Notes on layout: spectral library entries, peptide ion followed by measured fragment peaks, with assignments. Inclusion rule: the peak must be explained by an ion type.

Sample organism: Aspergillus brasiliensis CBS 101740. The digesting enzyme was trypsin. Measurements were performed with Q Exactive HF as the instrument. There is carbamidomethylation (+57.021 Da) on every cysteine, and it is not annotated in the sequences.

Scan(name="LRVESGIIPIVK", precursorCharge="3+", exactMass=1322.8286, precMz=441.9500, mz=[755.438, 727.448, 642.355, 614.362, 585.335, 569.396, 498.300, 456.319, 310.211, 270.190, 246.182, 228.662, 228.172, 227.174, 211.144, 199.180, 183.149, 147.112, 129.102, 102.055], intensity=[71, 66, 100, 11, 9, 24, 14, 91, 13, 8, 62, 23, 8, 14, 47, 62, 41, 38, 33, 11], assignment=["b7+", "a7+", "b6+", "a6+", "b5+", "y5+", "b4+", "y4+", "internal PIV", "b2+", "y2+", "y4++", "y2-H2O+", "internal II", "internal IP", "internal II-CO", "internal IP-CO", "y1+", "y1-H2O+", "imm. E"])
Confidence in the match: 0.99

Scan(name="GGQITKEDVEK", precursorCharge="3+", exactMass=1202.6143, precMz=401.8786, mz=[848.436, 619.293, 536.780, 424.723, 375.223, 374.200, 258.145, 243.108, 147.113, 130.086, 129.102, 115.050, 102.056, 101.071, 87.056, 86.097, 84.081, 84.045], intensity=[14, 40, 29, 28, 15, 15, 14, 25, 34, 32, 100, 50, 10, 39, 49, 54, 43, 26], assignment=["y7+", "y5+", "y9-NH3++", "y7++", "y3+", "y6++", "y2-H2O+", "b3+", "y1+", "y1-NH3+", "y1-H2O+", "b2+", "imm. E", "imm. Q", "a2+", "imm. L/I", "imm. K-NH3", "imm. E-H2O"])
Confidence in the match: 0.99

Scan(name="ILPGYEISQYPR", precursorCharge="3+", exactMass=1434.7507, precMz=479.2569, mz=[1112.534, 763.410, 650.323, 447.186, 435.235, 318.142, 272.172, 227.175, 199.180, 175.118, 155.081, 136.075, 127.087, 102.055], intensity=[20, 28, 55, 50, 36, 21, 26, 48, 93, 33, 42, 100, 16, 18], assignment=["y9+", "y6+", "y5+", "internal PGYE", "y3+", "internal PGY", "y2+", "b2+", "a2+", "y1+", "internal PG", "imm. Y", "internal PG-CO", "imm. E"])
Confidence in the match: 0.99